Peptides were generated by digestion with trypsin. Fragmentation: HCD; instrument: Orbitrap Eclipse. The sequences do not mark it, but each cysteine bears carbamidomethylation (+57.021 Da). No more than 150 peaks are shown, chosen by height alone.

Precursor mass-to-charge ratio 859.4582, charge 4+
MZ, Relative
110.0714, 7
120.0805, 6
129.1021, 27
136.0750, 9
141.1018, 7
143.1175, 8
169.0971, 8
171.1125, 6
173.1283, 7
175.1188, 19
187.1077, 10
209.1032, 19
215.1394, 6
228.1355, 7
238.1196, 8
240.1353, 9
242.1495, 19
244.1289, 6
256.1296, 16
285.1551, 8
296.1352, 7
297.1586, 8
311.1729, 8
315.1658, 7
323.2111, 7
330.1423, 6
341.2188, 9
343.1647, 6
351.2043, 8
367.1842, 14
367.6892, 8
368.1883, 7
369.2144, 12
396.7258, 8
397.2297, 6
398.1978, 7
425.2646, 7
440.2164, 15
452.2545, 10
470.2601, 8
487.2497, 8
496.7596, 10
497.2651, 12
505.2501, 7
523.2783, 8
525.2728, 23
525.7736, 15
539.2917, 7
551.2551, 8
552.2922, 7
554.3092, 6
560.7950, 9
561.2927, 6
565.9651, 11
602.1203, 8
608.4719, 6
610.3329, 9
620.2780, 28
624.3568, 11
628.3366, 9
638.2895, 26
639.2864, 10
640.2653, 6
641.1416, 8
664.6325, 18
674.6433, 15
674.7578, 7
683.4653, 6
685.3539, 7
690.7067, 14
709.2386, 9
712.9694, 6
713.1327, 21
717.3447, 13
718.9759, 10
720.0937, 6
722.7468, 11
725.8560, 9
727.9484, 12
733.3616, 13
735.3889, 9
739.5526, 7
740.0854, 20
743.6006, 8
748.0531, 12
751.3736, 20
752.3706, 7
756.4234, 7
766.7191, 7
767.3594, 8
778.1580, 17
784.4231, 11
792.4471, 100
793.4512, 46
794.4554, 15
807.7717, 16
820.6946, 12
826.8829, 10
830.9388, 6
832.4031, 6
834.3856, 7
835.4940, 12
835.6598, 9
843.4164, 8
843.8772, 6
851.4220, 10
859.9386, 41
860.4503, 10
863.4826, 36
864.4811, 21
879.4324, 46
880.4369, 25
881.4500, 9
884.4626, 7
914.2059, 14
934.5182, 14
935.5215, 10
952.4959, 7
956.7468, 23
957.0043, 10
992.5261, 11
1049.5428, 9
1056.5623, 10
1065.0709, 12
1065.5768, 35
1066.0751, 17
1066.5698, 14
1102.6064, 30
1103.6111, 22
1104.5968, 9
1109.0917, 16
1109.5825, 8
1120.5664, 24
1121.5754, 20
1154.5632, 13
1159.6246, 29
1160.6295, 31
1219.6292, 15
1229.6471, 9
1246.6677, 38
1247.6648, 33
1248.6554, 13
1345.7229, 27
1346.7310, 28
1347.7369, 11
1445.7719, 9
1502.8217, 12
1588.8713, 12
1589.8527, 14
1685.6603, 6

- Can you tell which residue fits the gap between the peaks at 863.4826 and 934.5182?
  Measured gap 71.0356 versus residue mass 71.0371: a match to alanine (A).

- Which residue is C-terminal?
  Arginine [R].

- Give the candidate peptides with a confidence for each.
  1. AHSSPASLQLGAVSPGTLTASGVVSGPAAAPAAQHLR, 99%

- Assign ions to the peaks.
  110.0714 imm. H
141.1018 internal PA-CO
143.1175 internal LG-CO
169.0971 internal PA
171.1125 internal LG
175.1188 y1
187.1077 internal VS
209.1032 b2
215.1394 internal TL
228.1355 internal GAV
238.1196 internal SPA-H2O
240.1353 internal PAA
242.1495 internal LQ
244.1289 internal SGV
256.1296 internal SPA
296.1352 b3
311.1729 internal PAAA
315.1658 internal GAVS
341.2188 internal LGAV
367.1842 b8-H2O++
367.6892 b8-H2O++ 13C
368.1883 b8-H2O++ 13C2
369.2144 internal PASL
396.7258 y7++
397.2297 y7++ 13C
425.2646 y3
440.2164 b9++
470.2601 internal PGTLT
496.7596 b10++
497.2651 b10++ 13C
505.2501 internal PAAQH
525.2728 b11++
525.7736 b11++ 13C
551.2551 b6
560.7950 b12++
561.2927 b12++ 13C
610.3329 b13++
620.2780 b7-H2O
624.3568 y5
638.2895 b7
733.3616 b8-H2O
751.3736 b8
752.3706 b8 13C
792.4471 y7
793.4512 y7 13C
794.4554 y7 13C2
863.4826 y8
864.4811 y8 13C
879.4324 b9
880.4369 b9 13C
934.5182 y9
935.5215 y9 13C
992.5261 b10
1049.5428 b11
1056.5623 y23-NH3++
1065.0709 y23++
1102.6064 y11
1103.6111 y11 13C
1120.5664 b12
1121.5754 b12 13C
1159.6246 y12
1160.6295 y12 13C
1219.6292 b13
1229.6471 y13-NH3
1246.6677 y13
1247.6648 y13 13C
1345.7229 y14
1346.7310 y14 13C
1347.7369 y14 13C2
1588.8713 y17